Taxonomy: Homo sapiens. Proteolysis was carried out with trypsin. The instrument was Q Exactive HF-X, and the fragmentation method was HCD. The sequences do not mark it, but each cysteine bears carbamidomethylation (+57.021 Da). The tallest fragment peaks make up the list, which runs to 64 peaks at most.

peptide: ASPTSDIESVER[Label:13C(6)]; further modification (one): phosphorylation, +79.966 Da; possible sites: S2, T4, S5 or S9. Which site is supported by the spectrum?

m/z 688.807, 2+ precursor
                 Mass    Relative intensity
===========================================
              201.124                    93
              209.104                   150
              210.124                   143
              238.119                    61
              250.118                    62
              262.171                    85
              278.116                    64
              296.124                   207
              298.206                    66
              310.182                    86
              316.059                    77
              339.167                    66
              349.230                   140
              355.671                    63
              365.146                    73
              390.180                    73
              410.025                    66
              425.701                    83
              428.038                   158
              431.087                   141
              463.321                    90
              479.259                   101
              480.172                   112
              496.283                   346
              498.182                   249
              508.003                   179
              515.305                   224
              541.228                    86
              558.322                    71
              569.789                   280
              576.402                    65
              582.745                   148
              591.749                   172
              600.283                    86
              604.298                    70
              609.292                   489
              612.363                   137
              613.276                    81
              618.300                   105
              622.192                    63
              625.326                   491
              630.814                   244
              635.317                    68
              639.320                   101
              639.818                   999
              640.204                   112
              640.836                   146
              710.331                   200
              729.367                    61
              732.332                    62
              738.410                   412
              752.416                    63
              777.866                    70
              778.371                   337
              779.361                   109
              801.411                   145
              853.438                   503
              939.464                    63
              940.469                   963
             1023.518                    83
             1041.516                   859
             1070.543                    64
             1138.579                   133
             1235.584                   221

The modification is on S2: AS[Phospho]PTSDIESVER[Label:13C(6)]. Judged by y10 2+ at 569.789, y9 at 1041.516 and y10 at 1138.579, the fit is to S2 and not to T4. Compatible with y10 2+ at 569.789, y8 at 940.469 and y9 at 1041.516: S2. Not compatible: S5. Judged by y7 at 853.438, y8 at 940.469 and y9 at 1041.516, the fit is to S2 and not to S9.

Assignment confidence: 0.99
Fragment matches:
parent-H3PO4 2+: 639.82
y8: 940.47
y9: 1041.52
y7: 853.44
y5: 625.33
y6: 738.41
y4: 496.28
y10 2+: 569.79
y10: 1138.58
y4-NH3: 479.26
b6-H3PO4: 541.23
y2: 310.18
y11-H3PO4 2+: 604.30
b4-H3PO4: 339.17
b3-H3PO4: 238.12